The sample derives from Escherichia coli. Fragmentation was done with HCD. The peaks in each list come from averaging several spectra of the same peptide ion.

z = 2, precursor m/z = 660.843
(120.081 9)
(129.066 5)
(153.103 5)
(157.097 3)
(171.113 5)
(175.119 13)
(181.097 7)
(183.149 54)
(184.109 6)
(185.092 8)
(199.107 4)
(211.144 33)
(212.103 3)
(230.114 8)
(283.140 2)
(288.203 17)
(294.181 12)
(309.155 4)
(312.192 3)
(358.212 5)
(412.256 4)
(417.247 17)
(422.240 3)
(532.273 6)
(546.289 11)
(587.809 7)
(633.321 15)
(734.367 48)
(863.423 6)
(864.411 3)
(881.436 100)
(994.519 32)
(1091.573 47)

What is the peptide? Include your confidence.
#1 GATPLFTTDELR, probability 99%

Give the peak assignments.
F immonium	120.081
b2	129.066
int(TP-CO)	171.113
y1	175.119
int(TP-H2O)	181.097
int(PL-CO)	183.149
int(TP)	199.107
int(PL)	211.144
b3-H2O	212.103
b3	230.114
y2	288.203
int(TPL-H2O)	294.181
b4-H2O	309.155
int(TPL)	312.192
int(PLF)	358.212
y3	417.247
b5-H2O	422.240
y4	532.273
y9²⁺	546.289
y10-H2O²⁺	587.809
y5	633.321
y6	734.367
y7-H2O	863.423
y7-NH3	864.411
y7	881.436
y8	994.519
y9	1091.573

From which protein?
2-methylisocitrate lyase (prpB, P77541), residues 215 to 226.

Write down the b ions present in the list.
b2 and b3.

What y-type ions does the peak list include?
y1, y2, y3, y4, y5, y6, y7, y8 and y9.